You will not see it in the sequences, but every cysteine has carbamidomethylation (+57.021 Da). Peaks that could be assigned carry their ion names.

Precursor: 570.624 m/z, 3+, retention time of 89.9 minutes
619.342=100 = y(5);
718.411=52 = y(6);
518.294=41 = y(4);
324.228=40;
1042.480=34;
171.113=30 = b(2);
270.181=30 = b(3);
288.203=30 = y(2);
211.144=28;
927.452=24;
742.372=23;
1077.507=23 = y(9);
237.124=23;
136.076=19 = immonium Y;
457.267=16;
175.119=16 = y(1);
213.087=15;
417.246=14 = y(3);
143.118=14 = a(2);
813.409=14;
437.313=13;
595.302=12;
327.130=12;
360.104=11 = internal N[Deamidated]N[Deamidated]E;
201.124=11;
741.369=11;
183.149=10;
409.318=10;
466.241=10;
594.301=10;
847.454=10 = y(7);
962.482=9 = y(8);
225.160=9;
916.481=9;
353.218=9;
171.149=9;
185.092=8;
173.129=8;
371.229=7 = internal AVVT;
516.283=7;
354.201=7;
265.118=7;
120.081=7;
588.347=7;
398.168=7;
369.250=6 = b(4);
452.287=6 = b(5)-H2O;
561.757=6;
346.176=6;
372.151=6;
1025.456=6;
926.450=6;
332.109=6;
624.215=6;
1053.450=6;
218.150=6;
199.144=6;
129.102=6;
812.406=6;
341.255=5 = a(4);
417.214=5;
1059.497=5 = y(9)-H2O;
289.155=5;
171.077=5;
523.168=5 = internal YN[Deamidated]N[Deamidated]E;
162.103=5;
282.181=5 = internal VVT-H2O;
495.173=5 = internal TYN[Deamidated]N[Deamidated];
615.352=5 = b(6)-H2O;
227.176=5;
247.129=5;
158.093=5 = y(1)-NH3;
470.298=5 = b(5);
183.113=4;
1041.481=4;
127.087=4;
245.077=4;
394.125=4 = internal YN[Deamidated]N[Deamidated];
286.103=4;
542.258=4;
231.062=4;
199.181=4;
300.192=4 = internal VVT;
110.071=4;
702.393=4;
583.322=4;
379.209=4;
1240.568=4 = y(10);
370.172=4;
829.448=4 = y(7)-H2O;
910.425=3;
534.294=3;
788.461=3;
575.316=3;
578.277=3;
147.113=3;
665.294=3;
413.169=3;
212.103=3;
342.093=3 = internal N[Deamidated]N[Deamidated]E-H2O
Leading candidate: VAVVTYN[Deamidated]N[Deamidated]EVTTEIR
ID confidence: 99%
Next best: none close
Modifications: deamidation on N7 and deamidation on N8; Formula: C74H120N18O28; Monoisotopic mass: 1708.8519 Da; Matched intensity: 45%; Bond coverage: 13 of 14; Source protein: Collagen alpha-3(VI) chain (COL6A3, P12111); Precursor neutral mass: 1708.850 Da; Order not shown by the fragments: V1-A2

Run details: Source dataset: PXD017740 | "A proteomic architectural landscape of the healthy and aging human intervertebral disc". This one is from Homo sapiens. Sample conditions: material: intervertebral disc; extract: 4M guanidine hydrochloride extract, tryptic peptides; fraction: high pH reversed-phase fraction 2. Proteins were cut into peptides with trypsin. Tandem mass spectra were obtained on Orbitrap Fusion Lumos by means of HCD fragmentation.